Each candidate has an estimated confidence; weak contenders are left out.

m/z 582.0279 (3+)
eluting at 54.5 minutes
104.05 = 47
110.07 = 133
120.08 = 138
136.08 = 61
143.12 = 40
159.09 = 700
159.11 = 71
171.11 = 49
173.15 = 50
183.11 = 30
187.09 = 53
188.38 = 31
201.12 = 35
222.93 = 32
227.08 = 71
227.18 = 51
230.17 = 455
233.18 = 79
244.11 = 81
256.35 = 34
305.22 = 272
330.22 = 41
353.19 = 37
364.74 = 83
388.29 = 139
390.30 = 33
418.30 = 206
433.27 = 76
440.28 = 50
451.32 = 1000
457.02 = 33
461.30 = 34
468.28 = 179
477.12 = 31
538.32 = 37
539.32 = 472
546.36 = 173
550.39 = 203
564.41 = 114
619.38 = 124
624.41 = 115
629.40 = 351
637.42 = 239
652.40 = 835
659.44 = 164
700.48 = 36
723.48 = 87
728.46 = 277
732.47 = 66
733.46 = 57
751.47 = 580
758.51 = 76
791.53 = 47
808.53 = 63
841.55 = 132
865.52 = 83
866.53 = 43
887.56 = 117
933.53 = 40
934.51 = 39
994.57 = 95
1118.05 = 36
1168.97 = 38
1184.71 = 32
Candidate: [+304.2071]-YALVWGLSVK[+304.2071] 0.99
Theoretical neutral mass: 1743.0580 Da
Precursor error: +2.2 ppm
Protein match: Developmentally-regulated GTP-binding protein 1 (Drg1, P32233)
Position in protein: 335-344
Order taken from the database: W5-G6
Fragment annotation:
y1+: 451.32
b3+: 652.40
imm. W: 159.09
b4+: 751.47
b2+: 539.32
whole tag: 305.22
y3+: 637.42
y2+: 550.39
b1+: 468.28
a3+: 624.41
b6+: 994.57
a4+: 723.48
WG internal: 244.11
imm. Y: 136.08
b4-H2O+: 733.46
a1+: 440.28
GL internal: 171.11
GL-CO internal: 143.12
LS internal: 201.12
LS-H2O internal: 183.11
Likely also present: [+304.2071]-LPNVLIVQLK[+304.2071], charge 3, m/z 582.39; its peaks: y2+ 564.41, b3+ 629.40, b4+ 728.46, y4+ 791.53, b5+ 841.55

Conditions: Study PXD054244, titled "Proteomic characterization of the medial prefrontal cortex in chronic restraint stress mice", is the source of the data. The sample analysed here came from Mus musculus. Recorded for this sample: material: medial prefrontal cortex. Digest: trypsin. The measurements were made on Orbitrap Fusion Lumos.